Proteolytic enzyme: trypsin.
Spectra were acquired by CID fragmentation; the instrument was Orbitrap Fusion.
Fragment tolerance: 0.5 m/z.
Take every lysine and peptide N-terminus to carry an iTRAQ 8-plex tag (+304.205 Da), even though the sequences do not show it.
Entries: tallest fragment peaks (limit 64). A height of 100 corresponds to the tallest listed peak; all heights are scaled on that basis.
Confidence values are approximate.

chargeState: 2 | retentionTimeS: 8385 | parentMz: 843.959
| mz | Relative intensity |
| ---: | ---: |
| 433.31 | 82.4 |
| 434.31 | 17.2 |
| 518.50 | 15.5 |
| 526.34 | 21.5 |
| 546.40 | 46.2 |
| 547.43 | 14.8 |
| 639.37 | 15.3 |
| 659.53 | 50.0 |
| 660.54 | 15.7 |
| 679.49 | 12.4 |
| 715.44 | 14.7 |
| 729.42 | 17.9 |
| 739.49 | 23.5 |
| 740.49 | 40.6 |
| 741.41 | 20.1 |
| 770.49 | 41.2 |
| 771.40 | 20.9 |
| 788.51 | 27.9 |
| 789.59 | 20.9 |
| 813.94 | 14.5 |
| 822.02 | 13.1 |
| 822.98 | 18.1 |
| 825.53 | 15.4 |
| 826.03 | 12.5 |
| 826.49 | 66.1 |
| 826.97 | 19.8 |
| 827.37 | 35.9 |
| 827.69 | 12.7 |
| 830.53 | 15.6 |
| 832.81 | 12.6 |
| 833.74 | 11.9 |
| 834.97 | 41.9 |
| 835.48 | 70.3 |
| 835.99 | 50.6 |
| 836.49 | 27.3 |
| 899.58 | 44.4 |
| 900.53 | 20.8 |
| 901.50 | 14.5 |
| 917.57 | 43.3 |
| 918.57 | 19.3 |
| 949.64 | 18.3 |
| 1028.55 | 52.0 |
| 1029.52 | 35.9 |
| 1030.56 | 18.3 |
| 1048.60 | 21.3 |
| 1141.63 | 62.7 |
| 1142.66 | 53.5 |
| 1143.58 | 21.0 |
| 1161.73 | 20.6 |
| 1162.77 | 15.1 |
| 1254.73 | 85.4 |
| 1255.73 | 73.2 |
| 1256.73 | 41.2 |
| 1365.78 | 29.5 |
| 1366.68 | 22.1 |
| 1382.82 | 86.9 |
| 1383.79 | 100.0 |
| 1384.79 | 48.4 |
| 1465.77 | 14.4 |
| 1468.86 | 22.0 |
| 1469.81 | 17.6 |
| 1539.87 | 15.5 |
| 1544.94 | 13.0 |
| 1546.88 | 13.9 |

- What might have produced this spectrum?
  * QLLEEMLTSYR (confidence 99%)

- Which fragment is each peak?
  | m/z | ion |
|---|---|
| 526.34 | y4 |
| 639.37 | y5 +L |
| 770.49 | y6 +M |
| 899.58 | y7 +E |
| 1028.55 | y8 +E |
| 1141.63 | y9 +L |
| 1254.73 | y10 +L |
| 433.31 | b1 +Q |
| 546.40 | b2 +L |
| 659.53 | b3 +L |
| 788.51 | b4 +E |
| 917.57 | b5 +E |
| 1048.60 | b6 +M |
| 1161.73 | b7 +L |
| 518.50 | a2 |
| 834.97 | precursor-H2O^2 |
| 434.31 | b1 13C |
| 547.43 | b2 13C |
| 660.54 | b3 13C |
| 771.40 | y6 13C |
| 918.57 | b5 13C |
| 1029.52 | y8 13C |
| 1142.66 | y9 13C |
| 1162.77 | b7 13C |
| 1255.73 | y10 13C |